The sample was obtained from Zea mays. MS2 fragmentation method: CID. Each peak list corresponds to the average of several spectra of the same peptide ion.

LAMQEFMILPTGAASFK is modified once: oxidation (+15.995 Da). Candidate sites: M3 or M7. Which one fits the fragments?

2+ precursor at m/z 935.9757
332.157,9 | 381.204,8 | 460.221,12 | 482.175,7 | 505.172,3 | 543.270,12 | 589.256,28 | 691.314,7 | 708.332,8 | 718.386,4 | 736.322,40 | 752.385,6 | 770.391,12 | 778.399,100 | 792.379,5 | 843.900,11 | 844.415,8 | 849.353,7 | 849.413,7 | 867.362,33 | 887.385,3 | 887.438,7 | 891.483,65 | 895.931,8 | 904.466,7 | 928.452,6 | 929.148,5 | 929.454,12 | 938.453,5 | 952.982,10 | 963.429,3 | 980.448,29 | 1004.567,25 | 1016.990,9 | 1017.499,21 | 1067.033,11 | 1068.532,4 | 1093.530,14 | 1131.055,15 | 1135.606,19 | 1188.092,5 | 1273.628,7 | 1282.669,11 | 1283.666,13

Evidence: b5 at 589.256, b6 at 736.322 and y11 at 1135.606. Fits M3. Does not fit M7. The modified residue is M3: LAM[Oxidation]QEFMILPTGAASFK.

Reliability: almost certain
Fragment annotation: b3 332.16, y3 381.20, b4 460.22, b5 589.26, a6 708.33, b6 736.32, y14++ 770.39, y8 778.40, y15++ 843.90, y15++ isotope 844.42, b7-H2O 849.35, b7 867.36, y9 891.48, b8-NH3 963.43, b8 980.45, y10 1004.57, b9 1093.53, y11 1135.61, b11-H2O 1273.63, y12 1282.67, y12 isotope 1283.67